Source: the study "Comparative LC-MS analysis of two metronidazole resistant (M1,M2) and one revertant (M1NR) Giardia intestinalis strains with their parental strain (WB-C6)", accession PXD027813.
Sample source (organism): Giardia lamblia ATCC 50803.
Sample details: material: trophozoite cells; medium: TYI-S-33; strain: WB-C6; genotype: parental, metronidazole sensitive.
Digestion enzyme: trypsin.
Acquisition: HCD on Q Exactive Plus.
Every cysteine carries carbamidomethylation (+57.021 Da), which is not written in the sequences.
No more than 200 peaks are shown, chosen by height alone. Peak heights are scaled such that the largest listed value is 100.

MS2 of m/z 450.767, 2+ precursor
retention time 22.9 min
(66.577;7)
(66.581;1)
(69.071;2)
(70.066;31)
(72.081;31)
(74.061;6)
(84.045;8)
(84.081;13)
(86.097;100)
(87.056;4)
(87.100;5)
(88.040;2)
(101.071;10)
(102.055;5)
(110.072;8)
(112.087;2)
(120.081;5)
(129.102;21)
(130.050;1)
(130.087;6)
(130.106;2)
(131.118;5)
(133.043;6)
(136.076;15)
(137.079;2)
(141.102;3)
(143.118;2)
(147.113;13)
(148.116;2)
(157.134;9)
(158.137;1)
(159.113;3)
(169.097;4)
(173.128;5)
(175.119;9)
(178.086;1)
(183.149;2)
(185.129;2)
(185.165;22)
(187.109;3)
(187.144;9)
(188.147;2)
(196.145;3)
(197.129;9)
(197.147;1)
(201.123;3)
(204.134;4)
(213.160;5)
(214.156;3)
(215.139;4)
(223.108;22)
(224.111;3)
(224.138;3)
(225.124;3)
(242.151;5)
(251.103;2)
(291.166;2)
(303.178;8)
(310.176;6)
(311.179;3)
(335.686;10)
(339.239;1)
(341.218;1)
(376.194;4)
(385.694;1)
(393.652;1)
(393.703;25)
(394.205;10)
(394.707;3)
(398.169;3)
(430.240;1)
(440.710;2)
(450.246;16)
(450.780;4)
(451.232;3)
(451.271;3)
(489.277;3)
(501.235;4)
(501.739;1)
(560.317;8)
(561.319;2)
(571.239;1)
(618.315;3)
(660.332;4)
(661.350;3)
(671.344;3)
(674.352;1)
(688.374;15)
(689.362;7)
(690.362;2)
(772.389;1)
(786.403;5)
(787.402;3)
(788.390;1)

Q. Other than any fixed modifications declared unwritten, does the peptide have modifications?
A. None.

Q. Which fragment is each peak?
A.
* 175.119 = y(1) +R
* 376.194 = y(3) +NS
* 489.277 = y(4) +I
* 560.317 = y(5) +A
* 688.374 = y(6) +Q
* 213.160 = b(2) +VI
* 341.218 = b(3) +Q
* 671.344 = y(6)-NH3
* 335.686 = y(6)-H2O++
* 185.165 = a(2)
* 72.081 = imm. V
* 84.045 = imm. Q-NH3
* 86.097 = imm. L/I
* 87.056 = imm. N
* 101.071 = imm. Q
* 112.087 = imm. R-NH3
* 87.100 = imm. L/I 13C
* 561.319 = y(5) 13C

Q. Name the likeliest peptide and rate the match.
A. {"VIQAINSR": "98%"}